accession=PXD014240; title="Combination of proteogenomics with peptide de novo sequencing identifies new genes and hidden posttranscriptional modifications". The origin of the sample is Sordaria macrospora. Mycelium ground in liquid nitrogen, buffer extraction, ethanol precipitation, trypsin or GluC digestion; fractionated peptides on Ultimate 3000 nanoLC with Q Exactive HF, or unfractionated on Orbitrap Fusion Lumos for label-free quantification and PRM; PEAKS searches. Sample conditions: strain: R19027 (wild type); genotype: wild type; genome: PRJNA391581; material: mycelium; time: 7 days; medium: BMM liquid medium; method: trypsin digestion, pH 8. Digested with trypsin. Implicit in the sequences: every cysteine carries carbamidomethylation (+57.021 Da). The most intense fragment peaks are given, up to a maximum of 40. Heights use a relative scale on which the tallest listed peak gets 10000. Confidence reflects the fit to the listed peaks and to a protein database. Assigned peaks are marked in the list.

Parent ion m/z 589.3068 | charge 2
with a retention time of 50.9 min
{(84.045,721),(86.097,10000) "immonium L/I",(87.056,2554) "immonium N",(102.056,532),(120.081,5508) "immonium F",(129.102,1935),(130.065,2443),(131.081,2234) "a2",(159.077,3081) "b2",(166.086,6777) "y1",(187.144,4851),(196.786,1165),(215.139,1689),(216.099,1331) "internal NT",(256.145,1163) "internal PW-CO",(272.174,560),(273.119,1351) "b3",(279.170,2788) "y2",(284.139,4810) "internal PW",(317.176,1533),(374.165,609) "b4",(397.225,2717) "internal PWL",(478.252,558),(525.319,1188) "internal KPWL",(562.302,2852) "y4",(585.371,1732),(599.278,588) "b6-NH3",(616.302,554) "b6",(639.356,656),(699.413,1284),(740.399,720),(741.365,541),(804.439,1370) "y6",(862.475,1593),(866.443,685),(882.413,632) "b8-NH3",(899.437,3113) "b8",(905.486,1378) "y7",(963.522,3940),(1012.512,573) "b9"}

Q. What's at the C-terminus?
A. Phenylalanine, symbol F.

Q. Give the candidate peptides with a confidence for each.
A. TGNTNKPWLF, probability 0.99